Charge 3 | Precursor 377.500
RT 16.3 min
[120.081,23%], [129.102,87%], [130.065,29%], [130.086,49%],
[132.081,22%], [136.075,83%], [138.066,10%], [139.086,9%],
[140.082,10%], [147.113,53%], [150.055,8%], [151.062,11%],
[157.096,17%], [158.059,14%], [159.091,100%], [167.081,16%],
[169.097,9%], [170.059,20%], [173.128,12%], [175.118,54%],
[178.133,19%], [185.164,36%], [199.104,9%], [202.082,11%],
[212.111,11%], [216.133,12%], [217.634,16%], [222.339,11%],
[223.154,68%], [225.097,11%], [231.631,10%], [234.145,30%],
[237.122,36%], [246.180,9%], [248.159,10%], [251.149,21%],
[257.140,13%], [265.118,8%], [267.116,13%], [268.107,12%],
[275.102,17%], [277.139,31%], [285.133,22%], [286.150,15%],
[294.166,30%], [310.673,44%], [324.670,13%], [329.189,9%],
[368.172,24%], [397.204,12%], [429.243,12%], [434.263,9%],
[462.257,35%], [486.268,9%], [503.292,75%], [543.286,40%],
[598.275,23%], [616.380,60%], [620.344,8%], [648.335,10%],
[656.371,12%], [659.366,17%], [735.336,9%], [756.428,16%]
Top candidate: TM[Oxidation]FHSNYSK (high, 99%)
Mods: oxidation on M2; Molecular formula: C49H71N13O16S; Calculated mass: 1129.4862 Da; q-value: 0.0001; Protein match: Predicted gene 1140 (Gm14692, A2BH01); Residues the ladder does not order: T1-F3, S5-N6
What each peak is:
120.08  Imm-F
129.10  y1-H2O
130.09  y1-NH3
136.08  Imm-Y
147.11  y1
199.10  y3^2
216.13  y2-H2O
234.15  y2
267.12  b4^2
368.17  y6^2
397.20  y3
598.28  y5
735.34  y6

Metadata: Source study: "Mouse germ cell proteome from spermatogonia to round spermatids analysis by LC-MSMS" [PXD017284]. In terms of species, the sample is from Mus musculus. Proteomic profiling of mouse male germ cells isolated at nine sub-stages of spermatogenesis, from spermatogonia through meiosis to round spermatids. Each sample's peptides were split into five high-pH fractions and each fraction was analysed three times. The sample: material: male germ cells; fraction: fraction 3. The proteins underwent trypsin digestion. Setup: Q Exactive HF, HCD.